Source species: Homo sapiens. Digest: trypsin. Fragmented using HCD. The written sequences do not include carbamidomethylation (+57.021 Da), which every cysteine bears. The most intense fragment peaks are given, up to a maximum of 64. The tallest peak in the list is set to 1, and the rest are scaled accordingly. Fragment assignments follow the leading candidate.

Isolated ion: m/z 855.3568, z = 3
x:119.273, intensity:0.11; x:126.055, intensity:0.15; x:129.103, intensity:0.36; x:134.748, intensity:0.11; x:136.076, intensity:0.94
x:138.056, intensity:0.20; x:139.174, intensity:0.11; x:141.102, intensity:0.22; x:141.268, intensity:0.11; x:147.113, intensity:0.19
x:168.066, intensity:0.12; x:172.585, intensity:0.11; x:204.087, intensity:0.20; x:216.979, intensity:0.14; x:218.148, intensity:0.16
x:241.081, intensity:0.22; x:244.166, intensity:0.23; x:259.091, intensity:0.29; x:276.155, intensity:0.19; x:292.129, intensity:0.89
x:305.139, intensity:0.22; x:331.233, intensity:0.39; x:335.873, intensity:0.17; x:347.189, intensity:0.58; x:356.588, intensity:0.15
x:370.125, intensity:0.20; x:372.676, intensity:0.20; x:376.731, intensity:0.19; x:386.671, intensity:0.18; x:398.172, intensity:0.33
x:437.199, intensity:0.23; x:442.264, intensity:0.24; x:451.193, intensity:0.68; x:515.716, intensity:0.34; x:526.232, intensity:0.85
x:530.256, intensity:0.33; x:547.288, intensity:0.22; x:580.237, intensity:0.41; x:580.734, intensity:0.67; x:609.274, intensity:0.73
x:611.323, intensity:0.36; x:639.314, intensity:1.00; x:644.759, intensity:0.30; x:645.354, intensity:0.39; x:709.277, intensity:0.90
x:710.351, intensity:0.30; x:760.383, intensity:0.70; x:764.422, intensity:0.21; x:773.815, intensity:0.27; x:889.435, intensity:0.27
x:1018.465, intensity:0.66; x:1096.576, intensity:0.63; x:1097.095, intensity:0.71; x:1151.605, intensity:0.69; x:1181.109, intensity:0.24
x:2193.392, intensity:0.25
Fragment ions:
147.11,y1
276.16,y2
347.19,y3
645.35,y7
760.38,y8
889.44,y9
1018.47,y10
609.27,b5
305.14,b5++
386.67,b6++
451.19,b7++
515.72,b8++
580.24,b9++
644.76,b10++
709.28,b11++
129.10,y1-H2O
136.08,imm(Y)
Possible peptides:
1) GREEHYEEEEEEEEDGAAVAEK [99%]
Calculated mass: 2563.0470 Da; Error: +0.6 ppm; Matched intensity: 40%; Cleavages seen: 14 of 21; Protein: Golgi integral membrane protein 4 (GOLIM4, O00461)